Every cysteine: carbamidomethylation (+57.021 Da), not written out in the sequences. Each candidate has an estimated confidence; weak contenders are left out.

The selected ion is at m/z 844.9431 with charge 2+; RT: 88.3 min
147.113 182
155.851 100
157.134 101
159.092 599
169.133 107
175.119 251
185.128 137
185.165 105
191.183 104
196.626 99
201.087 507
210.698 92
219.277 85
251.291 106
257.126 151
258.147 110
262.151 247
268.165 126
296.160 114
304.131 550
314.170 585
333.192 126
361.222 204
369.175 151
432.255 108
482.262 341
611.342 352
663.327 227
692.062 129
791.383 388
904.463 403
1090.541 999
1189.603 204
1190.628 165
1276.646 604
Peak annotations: AL-CO internal 157.13, imm W 159.09, y1 175.12, AL internal 185.13, b2 201.09, y2 262.15, b3-H2O 296.16, b3 314.17, y3 361.22, y4 432.26, b5-H2O 482.26, y6 663.33, y7 791.38, y8 904.46, y9 1090.54, y10 1189.60, y11 1276.65
Plausible peptides:
1. EALVSVWLQCAAVSR: 0.99
Modifications: only the fixed ones | Precursor mass error: +0.0 ppm | Bonds covered: 12 of 14 | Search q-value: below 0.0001 | Species: Bos taurus | Observed mass: 1687.872 Da

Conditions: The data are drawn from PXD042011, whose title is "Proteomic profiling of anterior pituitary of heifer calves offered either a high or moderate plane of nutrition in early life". The sample was obtained from Bos taurus. The sample: material: anterior pituitary; time: 21 weeks of age. The protein sample was treated with trypsin for digestion. Peptides were fragmented with HCD and the spectra were recorded on Q Exactive HF.